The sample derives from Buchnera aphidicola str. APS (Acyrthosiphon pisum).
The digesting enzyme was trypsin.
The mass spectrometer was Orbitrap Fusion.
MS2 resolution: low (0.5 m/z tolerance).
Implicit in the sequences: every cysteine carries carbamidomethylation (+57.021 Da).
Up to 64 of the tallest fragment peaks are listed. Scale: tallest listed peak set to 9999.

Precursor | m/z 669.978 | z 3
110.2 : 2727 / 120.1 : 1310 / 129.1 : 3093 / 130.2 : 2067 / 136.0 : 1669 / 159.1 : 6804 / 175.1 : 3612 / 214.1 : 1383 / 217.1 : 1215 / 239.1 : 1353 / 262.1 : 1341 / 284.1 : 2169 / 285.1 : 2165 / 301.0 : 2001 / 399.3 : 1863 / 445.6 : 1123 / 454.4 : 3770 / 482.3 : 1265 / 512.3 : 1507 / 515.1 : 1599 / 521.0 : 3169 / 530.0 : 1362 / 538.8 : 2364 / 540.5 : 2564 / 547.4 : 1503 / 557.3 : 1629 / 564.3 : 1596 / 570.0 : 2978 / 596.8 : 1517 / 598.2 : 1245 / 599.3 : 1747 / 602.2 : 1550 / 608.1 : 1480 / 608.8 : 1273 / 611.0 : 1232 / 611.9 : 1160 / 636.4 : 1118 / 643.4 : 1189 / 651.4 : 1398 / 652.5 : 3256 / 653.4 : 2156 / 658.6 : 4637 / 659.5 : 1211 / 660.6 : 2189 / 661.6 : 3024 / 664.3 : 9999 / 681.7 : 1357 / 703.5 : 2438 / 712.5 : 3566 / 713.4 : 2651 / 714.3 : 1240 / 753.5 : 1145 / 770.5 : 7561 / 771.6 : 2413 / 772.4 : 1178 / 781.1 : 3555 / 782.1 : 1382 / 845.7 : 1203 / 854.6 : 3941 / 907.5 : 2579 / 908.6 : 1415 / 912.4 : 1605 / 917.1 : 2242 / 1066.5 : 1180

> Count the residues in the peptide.
The peptide is 17 residues long.

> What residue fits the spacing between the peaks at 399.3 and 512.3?
Spacing 113.0 -> leucine or isoleucine (L/I), residue mass 113.1.

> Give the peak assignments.
175.1 [y1], 399.3 [y3], 512.3 [y4], 599.3 [y5], 770.5 [y7], 907.5 [y8], 454.4 [y8++], 540.5 [y10++], 598.2 [y11++], 661.6 [y12++], 712.5 [y13++], 781.1 [y14++], 521.0 [y14+++], 854.6 [y15++], 301.0 [b2], 753.5 [y7-NH3], 912.4 [b7-NH3], 611.0 [b10-H2O++], 557.3 [a4], 664.3 [parent-H2O+++], 110.2 [imm. H], 120.1 [imm. F], 159.1 [imm. W], 771.6 [y7 M+1], 908.6 [y8 M+1]

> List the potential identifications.
WNFHTQDATHGNSLSHR
Confidence in the match: 0.99
Alternatives: none in contention